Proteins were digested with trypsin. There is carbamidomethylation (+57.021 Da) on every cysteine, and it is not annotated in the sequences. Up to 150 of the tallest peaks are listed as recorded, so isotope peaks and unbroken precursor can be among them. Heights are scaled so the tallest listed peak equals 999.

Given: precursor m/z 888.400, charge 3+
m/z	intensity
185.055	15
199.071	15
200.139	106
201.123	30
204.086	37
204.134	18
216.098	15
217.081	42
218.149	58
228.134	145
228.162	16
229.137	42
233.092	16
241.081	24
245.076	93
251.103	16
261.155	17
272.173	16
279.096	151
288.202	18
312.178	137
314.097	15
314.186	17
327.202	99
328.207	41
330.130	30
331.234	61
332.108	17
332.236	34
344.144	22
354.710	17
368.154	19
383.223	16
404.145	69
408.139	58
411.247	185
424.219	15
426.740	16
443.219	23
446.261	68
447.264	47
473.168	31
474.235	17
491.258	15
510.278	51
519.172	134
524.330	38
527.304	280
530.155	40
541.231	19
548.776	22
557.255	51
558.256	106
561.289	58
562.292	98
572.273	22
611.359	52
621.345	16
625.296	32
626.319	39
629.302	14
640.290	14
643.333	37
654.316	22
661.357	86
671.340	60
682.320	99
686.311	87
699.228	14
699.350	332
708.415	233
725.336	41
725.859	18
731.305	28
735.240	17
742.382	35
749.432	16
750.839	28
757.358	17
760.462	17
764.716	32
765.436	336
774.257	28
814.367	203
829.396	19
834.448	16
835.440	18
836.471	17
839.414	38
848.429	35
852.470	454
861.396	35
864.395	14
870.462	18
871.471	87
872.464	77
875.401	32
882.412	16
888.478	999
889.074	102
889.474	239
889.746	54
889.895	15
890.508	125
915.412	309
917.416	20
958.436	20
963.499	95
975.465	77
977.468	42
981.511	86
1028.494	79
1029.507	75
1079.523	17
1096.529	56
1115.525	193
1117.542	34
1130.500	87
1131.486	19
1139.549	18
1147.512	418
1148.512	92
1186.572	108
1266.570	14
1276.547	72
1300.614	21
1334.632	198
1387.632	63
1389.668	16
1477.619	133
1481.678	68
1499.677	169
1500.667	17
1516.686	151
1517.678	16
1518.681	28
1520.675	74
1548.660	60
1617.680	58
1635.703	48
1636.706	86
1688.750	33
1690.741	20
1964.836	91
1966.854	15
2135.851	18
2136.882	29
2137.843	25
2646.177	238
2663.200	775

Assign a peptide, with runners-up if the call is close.
RRVDGDFEGDESNASLTGASYSSSR (prob. 0.99)

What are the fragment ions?
m/z 686.311: y6
m/z 757.358: y7
m/z 814.367: y8
m/z 915.412: y9
m/z 1028.494: y10
m/z 1115.525: y11
m/z 1186.572: y12
m/z 1300.614: y13
m/z 1387.632: y14
m/z 1516.686: y15
m/z 1688.750: y17
m/z 1964.836: y19
m/z 2136.882: y21
m/z 527.304: b4
m/z 699.350: b6
m/z 975.465: b8
m/z 1147.512: b10
m/z 1276.547: b11
m/z 1477.619: b13
m/z 1548.660: b14
m/z 1635.703: b15
m/z 1499.677: y15-NH3
m/z 510.278: b4-NH3
m/z 682.320: b6-NH3
m/z 829.396: b7-NH3
m/z 958.436: b8-NH3
m/z 1130.500: b10-NH3
m/z 1617.680: b15-H2O
m/z 1520.675: a14
m/z 882.412: parent-H2O 3+
m/z 2663.200: parent
m/z 216.098: internal GAS
m/z 314.097: internal DES-H2O
m/z 332.108: internal DES
m/z 1148.512: b10 M+1
m/z 1517.678: y15 M+1
m/z 1518.681: y15 M+2
m/z 1636.706: b15 M+1

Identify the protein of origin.
LTD domain-containing protein (A0A5K4FFR4), residues 424 to 448.

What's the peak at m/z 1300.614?
The peak at m/z 1300.614 belongs to y13, i.e. the last 13 residues (NASLTGASYSSSR), charge 1+.

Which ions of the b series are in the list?
b4, b6, b8, b10, b11, b13, b14 and b15.